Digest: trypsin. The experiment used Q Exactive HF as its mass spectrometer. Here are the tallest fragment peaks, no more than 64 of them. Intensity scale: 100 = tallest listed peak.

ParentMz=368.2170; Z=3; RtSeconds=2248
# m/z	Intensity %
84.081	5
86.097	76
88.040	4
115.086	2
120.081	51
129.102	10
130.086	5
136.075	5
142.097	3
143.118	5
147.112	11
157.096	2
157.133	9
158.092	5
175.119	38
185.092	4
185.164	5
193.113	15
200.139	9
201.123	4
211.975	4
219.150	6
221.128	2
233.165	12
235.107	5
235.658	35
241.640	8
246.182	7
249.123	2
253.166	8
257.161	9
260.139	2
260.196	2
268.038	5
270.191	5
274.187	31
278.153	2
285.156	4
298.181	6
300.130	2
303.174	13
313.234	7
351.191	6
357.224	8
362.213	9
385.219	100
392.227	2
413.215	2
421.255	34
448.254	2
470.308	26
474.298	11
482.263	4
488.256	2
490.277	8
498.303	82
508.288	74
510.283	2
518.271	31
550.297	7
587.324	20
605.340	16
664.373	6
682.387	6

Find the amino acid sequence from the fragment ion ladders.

At charge 3+, a precursor m/z of 368.2170 gives a neutral mass of 1101.629 Da.

y series, C-terminal residue first, counted from water plus a proton (19.018):
y1 175.119: +156.101 = R
y2 274.187: +99.068 = V
y3 421.255: +147.068 = F
y4 508.288: +87.033 = S
y5 605.340: +97.052 = P
Between the last y ion and the whole peptide (MH+): 497.30 = a gap that this step does not resolve

b series (read from the N-terminus; start 1.007, a proton):
b2 270.191: +269.184 = a mass that would fit L/I + R
b3 385.219: +115.028 = D
b4 498.303: +113.084 = L/I
b6 682.387: +184.084 = a mass that would fit P + S
Final b -> MH+ less water: 402.24 = a gap that this step does not resolve

These steps get as far as {269.184}DLPSFVR, leaving the gaps open. L = Leu or Ile.

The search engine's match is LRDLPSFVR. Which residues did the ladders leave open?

- LR: calculated 269.185, observed 269.184
The peptide's calculated mass is 1101.629 Da.

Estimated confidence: near certain, 99%
Matched peaks: 175.119 (y1); 274.187 (y2); 421.255 (y3); 508.288 (y4); 605.340 (y5); 303.174 (y5^2); 270.191 (b2); 385.219 (b3); 193.113 (b3^2); 498.303 (b4); 298.181 (b5^2); 682.387 (b6); 158.092 (y1-17); 257.161 (y2-17); 490.277 (y4-18); 587.324 (y5-18); 253.166 (b2-17); 664.373 (b6-18); 357.224 (a3); 470.308 (a4); 362.213 (precursor-18^3); 157.096 (internal-PS-28); 185.092 (internal-PS); 235.107 (internal-SF); 86.097 (imm(L/I)); 88.040 (imm(D)); 120.081 (imm(F))